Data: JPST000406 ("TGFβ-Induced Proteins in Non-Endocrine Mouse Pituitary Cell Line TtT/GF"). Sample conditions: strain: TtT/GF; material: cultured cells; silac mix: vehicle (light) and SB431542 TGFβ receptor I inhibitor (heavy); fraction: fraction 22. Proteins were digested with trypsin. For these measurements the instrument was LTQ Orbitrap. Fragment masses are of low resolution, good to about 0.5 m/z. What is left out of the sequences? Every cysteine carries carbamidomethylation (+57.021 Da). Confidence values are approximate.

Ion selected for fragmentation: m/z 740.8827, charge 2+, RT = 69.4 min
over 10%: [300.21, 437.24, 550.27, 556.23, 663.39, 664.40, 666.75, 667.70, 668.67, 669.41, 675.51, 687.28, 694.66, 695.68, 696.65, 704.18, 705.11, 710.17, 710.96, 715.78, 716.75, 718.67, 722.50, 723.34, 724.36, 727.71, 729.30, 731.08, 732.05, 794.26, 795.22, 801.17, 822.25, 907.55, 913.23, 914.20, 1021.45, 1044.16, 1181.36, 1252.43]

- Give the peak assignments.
  437.24 y4; 550.27 y5 +L; 663.39 y6 +L; 794.26 y7 +M; 907.55 y8 +I; 1021.45 y9 +N; 1181.36 y10 +C; 1252.43 y11 +A; 675.51 y12++ +P; 300.21 b3 +MPA; 687.28 b6 +CNI; 1044.16 b9 +MLL; 556.23 b5-H2O; 801.17 b7-NH3; 913.23 b8-H2O; 664.40 y6 M+1; 795.22 y7 M+1

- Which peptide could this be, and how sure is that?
  MPACNIMLLGAQR(+6.02), 99%

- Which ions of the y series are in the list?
  y4, y5, y6, y7, y8, y9, y10, y11 and y12.

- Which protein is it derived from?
  U4/U6 small nuclear ribonucleoprotein Prp31 (Prpf31, Q8CCF0), residues 244 to 256.